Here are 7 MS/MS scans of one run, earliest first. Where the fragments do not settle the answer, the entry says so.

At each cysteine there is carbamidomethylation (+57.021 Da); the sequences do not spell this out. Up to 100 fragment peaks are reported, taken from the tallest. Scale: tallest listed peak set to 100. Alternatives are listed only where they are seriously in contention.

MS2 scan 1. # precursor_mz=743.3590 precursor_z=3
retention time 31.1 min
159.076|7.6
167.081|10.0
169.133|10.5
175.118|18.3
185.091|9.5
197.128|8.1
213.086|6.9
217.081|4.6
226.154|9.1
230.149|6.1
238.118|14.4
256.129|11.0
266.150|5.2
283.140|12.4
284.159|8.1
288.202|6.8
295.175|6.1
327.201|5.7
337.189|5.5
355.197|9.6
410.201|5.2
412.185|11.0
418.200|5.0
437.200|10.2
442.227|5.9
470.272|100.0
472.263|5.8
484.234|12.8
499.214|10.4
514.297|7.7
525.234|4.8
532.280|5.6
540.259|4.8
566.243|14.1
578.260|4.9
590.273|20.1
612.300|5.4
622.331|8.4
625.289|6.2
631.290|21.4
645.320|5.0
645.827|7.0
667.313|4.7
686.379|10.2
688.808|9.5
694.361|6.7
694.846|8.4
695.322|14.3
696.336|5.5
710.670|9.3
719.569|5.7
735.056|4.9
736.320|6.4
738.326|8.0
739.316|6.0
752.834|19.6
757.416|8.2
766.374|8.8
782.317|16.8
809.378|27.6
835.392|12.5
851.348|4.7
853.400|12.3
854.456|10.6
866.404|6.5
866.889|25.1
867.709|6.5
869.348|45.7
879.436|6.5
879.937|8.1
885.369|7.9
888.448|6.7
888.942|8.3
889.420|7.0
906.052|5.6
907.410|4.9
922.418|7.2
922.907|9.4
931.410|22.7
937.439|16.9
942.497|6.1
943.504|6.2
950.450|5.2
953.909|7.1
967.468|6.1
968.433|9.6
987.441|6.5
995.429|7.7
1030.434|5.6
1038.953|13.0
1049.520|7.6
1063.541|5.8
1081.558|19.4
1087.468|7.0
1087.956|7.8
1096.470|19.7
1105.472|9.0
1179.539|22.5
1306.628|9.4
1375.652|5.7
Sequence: VPSAPGQESPVPDTKST[Phospho]PPTR
Estimated confidence: low, 50%
Other candidates: VPSAPGQESPVPDTKS[Phospho]TPPTR [low, 45%]
These differ only in where the modification sits.
Labelled peaks (first sequence):
169.133 a2
175.118 y1
197.128 b2
238.118 int PSA-18
256.129 int PSA
266.150 b3-18
283.140 int PGQ
284.159 b3
327.201 a4
337.189 b4-18
355.197 b4
410.201 int PSAPG
412.185 int PGQE
442.227 int PDTK
470.272 y4
484.234 y8^2
499.214 int PGQES
590.273 y10^2
631.290 y11-17^2
738.326 y6
766.374 b8
835.392 b9-18
853.400 b9
866.404 y7
879.436 b18-98^2
879.937 b18-98^2 iso1
888.448 y17-98^2
888.942 y17-98^2 iso1
937.439 y17^2
950.450 b10
967.468 y8
968.433 b19-17^2
1049.520 b11
1081.558 y10-98
1179.539 y10
1375.652 y12

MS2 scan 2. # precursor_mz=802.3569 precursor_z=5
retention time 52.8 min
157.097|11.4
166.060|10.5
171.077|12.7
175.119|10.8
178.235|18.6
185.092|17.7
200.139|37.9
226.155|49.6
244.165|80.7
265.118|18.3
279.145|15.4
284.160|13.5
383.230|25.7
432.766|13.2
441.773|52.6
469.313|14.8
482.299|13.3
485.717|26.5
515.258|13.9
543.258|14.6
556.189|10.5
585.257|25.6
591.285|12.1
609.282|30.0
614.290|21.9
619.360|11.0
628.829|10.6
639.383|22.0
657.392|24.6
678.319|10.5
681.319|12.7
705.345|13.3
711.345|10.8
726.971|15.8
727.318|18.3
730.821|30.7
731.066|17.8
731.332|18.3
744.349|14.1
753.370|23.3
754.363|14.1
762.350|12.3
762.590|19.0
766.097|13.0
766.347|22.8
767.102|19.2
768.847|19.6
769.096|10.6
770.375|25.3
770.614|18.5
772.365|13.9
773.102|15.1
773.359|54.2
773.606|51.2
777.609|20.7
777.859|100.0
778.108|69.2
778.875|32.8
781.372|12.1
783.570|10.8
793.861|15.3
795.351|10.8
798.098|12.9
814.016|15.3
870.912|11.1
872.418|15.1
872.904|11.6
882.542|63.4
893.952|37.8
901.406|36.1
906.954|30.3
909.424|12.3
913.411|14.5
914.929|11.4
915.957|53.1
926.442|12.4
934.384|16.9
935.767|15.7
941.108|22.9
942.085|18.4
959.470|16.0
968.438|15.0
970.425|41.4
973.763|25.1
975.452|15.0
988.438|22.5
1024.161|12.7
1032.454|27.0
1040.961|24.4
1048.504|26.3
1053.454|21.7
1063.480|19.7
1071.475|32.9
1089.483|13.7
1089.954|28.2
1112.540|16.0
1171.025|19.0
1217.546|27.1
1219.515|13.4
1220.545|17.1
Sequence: YELHAGTESTPSVVVHVCDS[Phospho]DMEEEEDPKTSPKPK
Estimated confidence: low, 50%
Other candidates: YELHAGTESTPS[Phospho]VVVHVCDSDMEEEEDPKTSPKPK [very low, 35%]
These differ only in where the modification sits.
Labelled peaks (first sequence):
226.155 y2-18
244.165 y2
265.118 a2
284.160 int PSV
383.230 int PSVV
432.766 y8-18^2
441.773 y8^2
469.313 y4
482.299 int PSVVV
485.717 b9-18^2
515.258 a4
543.258 b4
614.290 b5
619.360 int PSVVVH
639.383 y6-18
657.392 y6
772.365 b7
882.542 y8
901.406 b8
914.929 y16-98^2
970.425 b9-18
973.763 y25^3
988.438 b9
1071.475 b10-18
1089.483 b10

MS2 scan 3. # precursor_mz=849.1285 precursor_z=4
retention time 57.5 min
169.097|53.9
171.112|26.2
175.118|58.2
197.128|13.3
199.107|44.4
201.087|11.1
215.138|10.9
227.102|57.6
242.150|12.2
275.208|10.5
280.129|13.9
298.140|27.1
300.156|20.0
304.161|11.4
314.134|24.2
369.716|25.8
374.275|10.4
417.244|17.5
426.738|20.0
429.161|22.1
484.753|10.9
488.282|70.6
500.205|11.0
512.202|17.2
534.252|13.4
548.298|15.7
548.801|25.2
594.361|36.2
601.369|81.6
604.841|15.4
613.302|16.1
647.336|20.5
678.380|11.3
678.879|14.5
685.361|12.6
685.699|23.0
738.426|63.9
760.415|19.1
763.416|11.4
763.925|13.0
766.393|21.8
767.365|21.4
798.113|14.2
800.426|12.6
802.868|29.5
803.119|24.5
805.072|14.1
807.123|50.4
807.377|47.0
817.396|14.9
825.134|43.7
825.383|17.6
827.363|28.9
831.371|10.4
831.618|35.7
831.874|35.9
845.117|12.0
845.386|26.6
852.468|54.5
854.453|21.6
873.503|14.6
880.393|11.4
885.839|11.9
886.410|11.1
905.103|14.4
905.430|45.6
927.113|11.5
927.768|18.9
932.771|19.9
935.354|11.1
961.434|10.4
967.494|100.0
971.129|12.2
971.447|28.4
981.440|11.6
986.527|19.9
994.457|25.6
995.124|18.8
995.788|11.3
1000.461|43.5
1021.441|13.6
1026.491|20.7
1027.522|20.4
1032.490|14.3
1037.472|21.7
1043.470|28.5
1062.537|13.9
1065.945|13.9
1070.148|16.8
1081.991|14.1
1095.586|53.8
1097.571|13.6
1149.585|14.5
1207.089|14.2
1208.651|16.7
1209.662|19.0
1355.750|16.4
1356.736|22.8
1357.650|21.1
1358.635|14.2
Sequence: APESDT[Phospho]GDEDQDQERDAVFLKDNHLAIER
Estimated confidence: low, 55%
Other candidates: APES[Phospho]DTGDEDQDQERDAVFLKDNHLAIER [low, 45%]
These differ only in where the modification sits.
Labelled peaks (first sequence):
169.097 b2
175.118 y1
280.129 b3-18
298.140 b3
304.161 y2
314.134 int PES
369.716 y6^2
417.244 y3
426.738 y7^2
429.161 int PESD
488.282 y4
500.205 b5
548.298 y9^2
601.369 y5
604.841 y10^2
678.380 y11^2
678.879 y11^2 iso1
685.361 y17^3
685.699 y17^3 iso1
738.426 y6
763.416 y13^2
766.393 y19^3
831.371 y28^4
831.618 y28^4 iso1
831.874 y28^4 iso2
852.468 y7
885.839 b16-98^2
905.103 y23^3
967.494 y8
1095.586 y9
1355.750 y11

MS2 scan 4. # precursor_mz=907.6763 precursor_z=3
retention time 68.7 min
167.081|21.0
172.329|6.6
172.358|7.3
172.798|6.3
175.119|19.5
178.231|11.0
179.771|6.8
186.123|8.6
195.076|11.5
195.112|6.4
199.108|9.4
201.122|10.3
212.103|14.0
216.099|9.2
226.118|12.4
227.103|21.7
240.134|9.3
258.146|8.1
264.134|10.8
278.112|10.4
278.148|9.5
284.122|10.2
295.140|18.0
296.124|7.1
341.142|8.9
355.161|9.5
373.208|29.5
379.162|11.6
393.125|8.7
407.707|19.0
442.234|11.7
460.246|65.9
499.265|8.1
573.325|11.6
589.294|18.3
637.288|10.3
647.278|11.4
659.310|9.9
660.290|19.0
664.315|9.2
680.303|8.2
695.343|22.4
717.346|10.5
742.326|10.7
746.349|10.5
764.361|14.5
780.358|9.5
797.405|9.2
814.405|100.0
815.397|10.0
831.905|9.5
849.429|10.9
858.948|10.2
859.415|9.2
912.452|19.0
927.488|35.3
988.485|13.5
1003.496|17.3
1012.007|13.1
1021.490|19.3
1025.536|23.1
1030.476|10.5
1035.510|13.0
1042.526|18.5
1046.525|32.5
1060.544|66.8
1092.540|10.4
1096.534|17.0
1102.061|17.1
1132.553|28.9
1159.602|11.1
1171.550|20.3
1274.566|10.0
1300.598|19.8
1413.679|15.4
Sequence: S[Phospho]SCSEYS[Phospho]PSIESDPEGFEISPEK
Estimated confidence: very low, 15%
Other candidates: SSCSEYS[Phospho]PSIES[Phospho]DPEGFEISPEK [very low, 15%]; SSCS[Phospho]EYS[Phospho]PSIESDPEGFEISPEK [very low, 10%]; SS[Phospho]CSEYS[Phospho]PSIESDPEGFEISPEK [very low, 5%]
These differ only in where the modification sits.
Labelled peaks (first sequence):
258.146 y2-18
373.208 y3
442.234 y4-18
460.246 y4
573.325 y5
780.358 y14-17^2
849.429 y7
1035.510 y9
1132.553 y10

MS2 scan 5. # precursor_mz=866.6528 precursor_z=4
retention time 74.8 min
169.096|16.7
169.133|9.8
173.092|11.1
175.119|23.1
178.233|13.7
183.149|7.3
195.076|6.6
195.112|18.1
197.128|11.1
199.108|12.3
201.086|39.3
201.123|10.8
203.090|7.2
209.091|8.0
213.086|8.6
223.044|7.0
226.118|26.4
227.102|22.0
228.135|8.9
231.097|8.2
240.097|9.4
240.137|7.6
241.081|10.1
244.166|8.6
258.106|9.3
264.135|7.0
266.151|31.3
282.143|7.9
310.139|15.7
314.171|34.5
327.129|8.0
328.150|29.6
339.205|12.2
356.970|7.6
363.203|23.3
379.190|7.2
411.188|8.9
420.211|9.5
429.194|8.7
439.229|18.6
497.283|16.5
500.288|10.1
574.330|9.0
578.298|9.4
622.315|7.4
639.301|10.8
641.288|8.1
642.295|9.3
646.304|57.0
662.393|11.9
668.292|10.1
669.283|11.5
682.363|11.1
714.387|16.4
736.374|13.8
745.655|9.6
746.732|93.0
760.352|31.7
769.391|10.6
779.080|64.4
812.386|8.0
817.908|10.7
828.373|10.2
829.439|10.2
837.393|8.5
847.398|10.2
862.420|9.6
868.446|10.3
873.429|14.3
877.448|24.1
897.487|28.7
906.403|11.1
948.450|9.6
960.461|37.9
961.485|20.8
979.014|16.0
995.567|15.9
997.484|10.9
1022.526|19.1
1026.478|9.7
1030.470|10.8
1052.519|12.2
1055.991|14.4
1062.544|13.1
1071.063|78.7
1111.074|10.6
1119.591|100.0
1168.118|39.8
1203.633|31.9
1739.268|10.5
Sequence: AELAPETTET[Phospho]PVETPETVQATDLSLNPEEGSK
Estimated confidence: very low, 25%
Other candidates: AELAPETTETPVET[Phospho]PETVQATDLSLNPEEGSK [very low, 15%]; AELAPETT[Phospho]ETPVETPETVQATDLSLNPEEGSK [very low, 5%]; AELAPET[Phospho]TETPVETPETVQATDLSLNPEEGSK [very low, 5%]
These differ only in where the modification sits.
Labelled peaks (first sequence):
173.092 a2
201.086 b2
314.171 b3
420.211 y4
646.304 y6
760.352 y7
873.429 y8
960.461 y9

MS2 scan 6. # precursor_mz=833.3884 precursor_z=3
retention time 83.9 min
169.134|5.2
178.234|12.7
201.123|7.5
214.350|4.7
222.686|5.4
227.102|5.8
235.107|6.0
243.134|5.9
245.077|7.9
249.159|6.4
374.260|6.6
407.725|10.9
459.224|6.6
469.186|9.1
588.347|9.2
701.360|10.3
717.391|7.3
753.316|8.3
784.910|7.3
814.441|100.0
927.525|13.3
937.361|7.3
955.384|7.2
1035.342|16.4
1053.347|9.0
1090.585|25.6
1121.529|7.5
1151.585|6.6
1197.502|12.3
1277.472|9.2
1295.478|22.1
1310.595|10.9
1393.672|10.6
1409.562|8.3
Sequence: HS[Phospho]SATESADSIEIYIPEAQTRL
Estimated confidence: very low, 30%
Other candidates: HSS[Phospho]ATESADSIEIYIPEAQTRL [very low, 20%]; HSSATES[Phospho]ADSIEIYIPEAQTRL [very low, 20%]; HSSAT[Phospho]ESADSIEIYIPEAQTRL [very low, 15%]
These differ only in where the modification sits.
Labelled peaks (first sequence):
201.123 int SI
227.102 int PE
243.134 int IE
407.725 y7^2
588.347 y5
717.391 y6
753.316 b8-98
814.441 y7
927.525 y8
955.384 b10-98
1035.342 b10-18
1053.347 b10
1090.585 y9
1197.502 b12-98
1277.472 b12-18
1295.478 b12
1310.595 b13-98

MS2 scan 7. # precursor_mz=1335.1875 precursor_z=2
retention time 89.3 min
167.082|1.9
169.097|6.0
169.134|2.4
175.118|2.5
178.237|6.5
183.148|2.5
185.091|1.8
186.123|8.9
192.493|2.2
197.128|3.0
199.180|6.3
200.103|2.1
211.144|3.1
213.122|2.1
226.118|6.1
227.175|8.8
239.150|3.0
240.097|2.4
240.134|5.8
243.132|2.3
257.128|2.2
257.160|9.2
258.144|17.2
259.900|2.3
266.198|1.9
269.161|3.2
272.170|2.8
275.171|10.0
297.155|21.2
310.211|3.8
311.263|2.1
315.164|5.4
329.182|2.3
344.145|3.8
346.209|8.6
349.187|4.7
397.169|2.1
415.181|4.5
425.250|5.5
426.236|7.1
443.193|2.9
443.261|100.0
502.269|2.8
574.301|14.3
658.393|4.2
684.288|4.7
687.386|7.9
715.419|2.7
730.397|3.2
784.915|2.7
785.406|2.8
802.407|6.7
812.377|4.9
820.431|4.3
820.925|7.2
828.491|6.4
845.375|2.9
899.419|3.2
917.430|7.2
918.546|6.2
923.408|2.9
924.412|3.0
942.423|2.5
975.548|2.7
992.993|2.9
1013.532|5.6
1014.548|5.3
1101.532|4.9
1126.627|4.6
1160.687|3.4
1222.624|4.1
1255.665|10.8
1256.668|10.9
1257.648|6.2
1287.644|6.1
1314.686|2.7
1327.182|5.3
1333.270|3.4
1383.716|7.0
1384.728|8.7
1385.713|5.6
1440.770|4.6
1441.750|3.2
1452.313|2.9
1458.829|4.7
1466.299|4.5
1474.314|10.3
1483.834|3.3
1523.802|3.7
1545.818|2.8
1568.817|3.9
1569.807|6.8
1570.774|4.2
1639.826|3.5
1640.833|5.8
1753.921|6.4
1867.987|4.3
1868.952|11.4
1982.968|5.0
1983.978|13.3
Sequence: LLIEMEQRLEQGQAIDDLMPAQK
Estimated confidence: high, 99%
Labelled peaks:
169.097 int PA
199.180 a2
200.103 int QA
227.175 b2
243.132 int IE
257.160 y2-18
258.144 y2-17
275.171 y2
297.155 int PAQ
329.182 y3-17
344.145 int IDD
346.209 y3
415.181 int AIDD
425.250 y4-18
426.236 y4-17
443.261 y4
574.301 y5
687.386 y6
784.915 b13^2
802.407 y7
820.431 b14^2
820.925 b14^2 iso1
899.419 y8-18
917.430 y8
1013.532 b8
1126.627 b9
1255.665 b10
1256.668 b10 iso1
1383.716 b11
1384.728 b11 iso1
1440.770 b12
1568.817 b13
1569.807 b13 iso1
1639.826 b14
1640.833 b14 iso1
1867.987 b16
1982.968 b17

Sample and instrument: Sample source (organism): Mus musculus. Sample conditions: strain: C57; material: sensorimotor cortex homogenate; treatment: alpha-synuclein preformed fibrils; time: 3 months post-injection; extract: phosphopeptide enrichment (PolyMAC). enzyme=trypsin. Fragment spectra were generated by HCD and measured on Orbitrap Fusion Lumos.